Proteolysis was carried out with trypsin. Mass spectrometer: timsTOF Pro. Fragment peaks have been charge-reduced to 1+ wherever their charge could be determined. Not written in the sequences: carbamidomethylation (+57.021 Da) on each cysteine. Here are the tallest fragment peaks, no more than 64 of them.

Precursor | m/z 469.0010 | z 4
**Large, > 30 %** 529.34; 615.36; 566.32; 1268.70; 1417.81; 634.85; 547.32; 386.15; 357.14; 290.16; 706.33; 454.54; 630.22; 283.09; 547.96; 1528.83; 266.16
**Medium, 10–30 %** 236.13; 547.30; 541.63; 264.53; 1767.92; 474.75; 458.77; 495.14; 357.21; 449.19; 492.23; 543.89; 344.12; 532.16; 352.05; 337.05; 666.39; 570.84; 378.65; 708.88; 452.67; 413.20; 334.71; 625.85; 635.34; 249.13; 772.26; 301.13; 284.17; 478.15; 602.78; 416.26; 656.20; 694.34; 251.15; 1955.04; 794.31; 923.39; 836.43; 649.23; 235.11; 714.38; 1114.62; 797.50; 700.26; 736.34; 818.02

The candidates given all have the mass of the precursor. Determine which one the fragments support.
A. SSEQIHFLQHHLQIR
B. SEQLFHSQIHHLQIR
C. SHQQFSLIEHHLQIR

Candidate B, SEQLFHSQIHHLQIR. Ion types: b and y; matched: 3 for A, 8 for B and 3 for C.

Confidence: 99%
Assignments:
mz,ion
416.26,y3 +QIR
529.34,y4 +L
666.39,y5 +H
458.77,y7++ +IH
566.32,y9++ +SQ
1268.70,y10 +H
634.85,y10++
1528.83,y12 +LF
1114.62,y9-NH3
625.85,y10-H2O++
1767.92,y14-H2O